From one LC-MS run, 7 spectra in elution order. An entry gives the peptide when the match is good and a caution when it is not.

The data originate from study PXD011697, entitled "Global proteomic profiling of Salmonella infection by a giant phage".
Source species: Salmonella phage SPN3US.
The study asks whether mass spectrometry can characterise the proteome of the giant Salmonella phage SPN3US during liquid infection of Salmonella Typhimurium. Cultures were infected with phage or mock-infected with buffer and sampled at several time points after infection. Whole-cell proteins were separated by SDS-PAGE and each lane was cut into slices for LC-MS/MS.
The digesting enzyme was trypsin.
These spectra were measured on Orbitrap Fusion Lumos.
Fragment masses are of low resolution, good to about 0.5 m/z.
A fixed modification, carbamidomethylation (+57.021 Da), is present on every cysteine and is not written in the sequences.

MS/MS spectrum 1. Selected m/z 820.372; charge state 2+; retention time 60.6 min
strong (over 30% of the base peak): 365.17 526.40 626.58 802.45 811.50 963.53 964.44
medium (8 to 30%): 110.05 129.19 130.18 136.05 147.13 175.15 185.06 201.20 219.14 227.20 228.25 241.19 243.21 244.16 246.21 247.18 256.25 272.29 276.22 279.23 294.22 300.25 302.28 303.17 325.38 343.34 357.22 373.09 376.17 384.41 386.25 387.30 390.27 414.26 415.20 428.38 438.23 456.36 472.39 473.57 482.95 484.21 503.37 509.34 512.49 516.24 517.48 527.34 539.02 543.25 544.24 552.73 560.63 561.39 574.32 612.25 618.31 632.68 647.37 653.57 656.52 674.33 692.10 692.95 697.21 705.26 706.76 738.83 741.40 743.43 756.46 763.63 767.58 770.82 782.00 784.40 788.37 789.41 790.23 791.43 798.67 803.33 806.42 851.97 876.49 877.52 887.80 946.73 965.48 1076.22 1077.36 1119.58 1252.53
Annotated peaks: nothing assigned
Leading candidate: not identified

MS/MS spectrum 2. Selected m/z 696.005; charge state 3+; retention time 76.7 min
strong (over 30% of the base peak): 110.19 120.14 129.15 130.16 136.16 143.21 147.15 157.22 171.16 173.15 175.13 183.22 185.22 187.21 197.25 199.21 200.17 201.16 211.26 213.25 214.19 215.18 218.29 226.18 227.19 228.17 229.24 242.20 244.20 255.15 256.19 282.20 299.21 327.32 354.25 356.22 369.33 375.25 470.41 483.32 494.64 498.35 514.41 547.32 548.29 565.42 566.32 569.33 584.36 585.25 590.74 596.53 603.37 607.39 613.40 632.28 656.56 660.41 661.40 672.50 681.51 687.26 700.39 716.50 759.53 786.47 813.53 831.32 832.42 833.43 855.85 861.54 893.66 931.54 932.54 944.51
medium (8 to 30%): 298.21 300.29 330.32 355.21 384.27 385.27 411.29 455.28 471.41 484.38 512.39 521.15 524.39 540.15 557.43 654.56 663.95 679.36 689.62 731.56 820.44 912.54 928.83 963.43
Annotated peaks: nothing assigned
Leading candidate: no confident match

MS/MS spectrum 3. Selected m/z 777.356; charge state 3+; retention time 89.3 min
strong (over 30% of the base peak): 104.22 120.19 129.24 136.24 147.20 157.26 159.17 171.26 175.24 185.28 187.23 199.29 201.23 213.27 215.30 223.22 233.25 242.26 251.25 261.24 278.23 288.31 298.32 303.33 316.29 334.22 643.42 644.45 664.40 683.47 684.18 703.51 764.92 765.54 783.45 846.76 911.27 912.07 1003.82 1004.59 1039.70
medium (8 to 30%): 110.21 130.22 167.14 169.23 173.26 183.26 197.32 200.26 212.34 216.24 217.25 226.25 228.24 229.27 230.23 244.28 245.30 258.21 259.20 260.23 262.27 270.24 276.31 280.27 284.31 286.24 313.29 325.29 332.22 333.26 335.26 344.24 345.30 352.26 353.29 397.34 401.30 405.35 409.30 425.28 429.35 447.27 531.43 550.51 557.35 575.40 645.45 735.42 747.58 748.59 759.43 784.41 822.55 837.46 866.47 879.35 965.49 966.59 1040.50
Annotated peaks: nothing assigned
Leading candidate: no confident match

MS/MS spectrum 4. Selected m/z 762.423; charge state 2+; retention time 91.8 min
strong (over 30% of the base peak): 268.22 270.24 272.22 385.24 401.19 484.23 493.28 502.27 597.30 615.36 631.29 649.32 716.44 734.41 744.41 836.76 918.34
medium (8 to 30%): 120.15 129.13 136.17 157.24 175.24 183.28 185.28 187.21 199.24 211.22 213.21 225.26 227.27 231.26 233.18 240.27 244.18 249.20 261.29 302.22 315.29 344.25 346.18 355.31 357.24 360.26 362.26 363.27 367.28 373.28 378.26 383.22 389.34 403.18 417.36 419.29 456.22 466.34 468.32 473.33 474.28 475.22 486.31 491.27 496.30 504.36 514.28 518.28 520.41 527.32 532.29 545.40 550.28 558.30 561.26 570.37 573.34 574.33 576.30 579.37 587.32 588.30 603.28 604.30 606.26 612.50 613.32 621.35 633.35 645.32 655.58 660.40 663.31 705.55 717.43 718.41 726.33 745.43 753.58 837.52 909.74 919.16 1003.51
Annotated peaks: nothing assigned
Leading candidate: no peptide assigned

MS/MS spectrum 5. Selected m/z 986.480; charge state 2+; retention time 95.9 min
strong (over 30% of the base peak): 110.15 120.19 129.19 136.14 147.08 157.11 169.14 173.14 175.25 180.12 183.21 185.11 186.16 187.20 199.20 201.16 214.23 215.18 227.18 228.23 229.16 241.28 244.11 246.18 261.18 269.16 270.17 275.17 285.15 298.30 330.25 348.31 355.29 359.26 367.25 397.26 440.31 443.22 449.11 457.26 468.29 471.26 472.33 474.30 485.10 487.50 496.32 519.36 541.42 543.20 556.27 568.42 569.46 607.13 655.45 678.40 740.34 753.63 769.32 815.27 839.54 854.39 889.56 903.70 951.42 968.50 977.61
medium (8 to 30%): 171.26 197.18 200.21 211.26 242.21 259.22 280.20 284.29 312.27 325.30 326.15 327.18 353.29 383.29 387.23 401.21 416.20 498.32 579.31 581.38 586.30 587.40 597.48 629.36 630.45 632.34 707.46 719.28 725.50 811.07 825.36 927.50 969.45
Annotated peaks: nothing assigned
Leading candidate: unidentified

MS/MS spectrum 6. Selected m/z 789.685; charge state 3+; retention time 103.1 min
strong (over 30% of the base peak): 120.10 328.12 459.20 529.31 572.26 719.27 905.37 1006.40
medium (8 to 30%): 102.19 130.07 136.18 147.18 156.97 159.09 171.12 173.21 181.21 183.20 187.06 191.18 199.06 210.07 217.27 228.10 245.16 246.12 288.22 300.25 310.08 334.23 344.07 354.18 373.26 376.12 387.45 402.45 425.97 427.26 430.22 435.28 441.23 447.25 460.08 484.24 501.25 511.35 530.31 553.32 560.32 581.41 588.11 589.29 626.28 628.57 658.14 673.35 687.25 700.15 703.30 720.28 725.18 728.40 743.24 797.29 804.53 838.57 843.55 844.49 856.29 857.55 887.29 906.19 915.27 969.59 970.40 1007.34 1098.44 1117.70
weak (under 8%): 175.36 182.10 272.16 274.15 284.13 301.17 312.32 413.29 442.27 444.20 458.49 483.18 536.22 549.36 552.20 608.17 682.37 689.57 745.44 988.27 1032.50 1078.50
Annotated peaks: nothing assigned
Leading candidate: none found

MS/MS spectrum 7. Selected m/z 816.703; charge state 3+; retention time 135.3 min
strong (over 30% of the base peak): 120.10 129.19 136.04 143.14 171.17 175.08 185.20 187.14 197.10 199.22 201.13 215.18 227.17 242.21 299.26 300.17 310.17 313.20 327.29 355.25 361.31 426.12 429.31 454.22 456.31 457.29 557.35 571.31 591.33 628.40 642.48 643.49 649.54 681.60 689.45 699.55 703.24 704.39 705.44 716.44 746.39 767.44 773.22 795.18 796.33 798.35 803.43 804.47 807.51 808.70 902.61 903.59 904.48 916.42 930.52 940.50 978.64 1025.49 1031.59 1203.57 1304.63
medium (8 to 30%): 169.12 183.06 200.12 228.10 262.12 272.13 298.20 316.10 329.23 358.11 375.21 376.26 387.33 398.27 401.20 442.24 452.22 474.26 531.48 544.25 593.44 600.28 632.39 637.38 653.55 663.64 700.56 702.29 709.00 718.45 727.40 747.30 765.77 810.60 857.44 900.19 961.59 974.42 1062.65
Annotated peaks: nothing assigned
Leading candidate: unidentified